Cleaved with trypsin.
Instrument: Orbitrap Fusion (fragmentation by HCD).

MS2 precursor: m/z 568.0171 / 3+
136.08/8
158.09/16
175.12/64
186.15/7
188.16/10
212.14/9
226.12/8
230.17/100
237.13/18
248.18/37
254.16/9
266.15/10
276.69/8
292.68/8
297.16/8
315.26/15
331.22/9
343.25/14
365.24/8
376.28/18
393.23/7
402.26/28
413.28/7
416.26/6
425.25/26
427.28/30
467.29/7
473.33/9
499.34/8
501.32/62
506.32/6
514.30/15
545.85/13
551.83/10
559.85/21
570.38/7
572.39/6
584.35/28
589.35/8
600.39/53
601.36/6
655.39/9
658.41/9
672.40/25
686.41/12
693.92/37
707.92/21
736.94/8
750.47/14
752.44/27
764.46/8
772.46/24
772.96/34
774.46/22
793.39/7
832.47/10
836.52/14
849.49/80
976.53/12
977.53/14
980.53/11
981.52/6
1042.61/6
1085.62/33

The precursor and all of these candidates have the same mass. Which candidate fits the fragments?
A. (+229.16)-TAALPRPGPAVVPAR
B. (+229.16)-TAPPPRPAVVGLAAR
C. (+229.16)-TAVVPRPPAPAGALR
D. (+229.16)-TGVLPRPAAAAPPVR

It is C, (+229.16)-TAVVPRPPAPAGALR.

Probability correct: 0.99
Marked peaks: 158.09 y1-NH3; 175.12 y1; 226.12 int PAG; 230.17 intact tag; 254.16 int PR; 266.15 int PPA; 292.68 y6²⁺; 297.16 int APAG; 331.22 b1; 402.26 b2; 416.26 y4; 425.25 y9²⁺; 427.28 b6²⁺; 467.29 b7-NH3²⁺; 473.33 a3; 501.32 b3; 551.83 y11²⁺; 559.85 b9²⁺; 572.39 a4; 584.35 y6; 600.39 b4; 601.36 y12²⁺; 655.39 y7; 672.40 b12²⁺; 686.41 y14²⁺; 707.92 b13²⁺; 752.44 y8; 832.47 y9-NH3; 836.52 b6-NH3; 849.49 y9; 1085.62 y11-NH3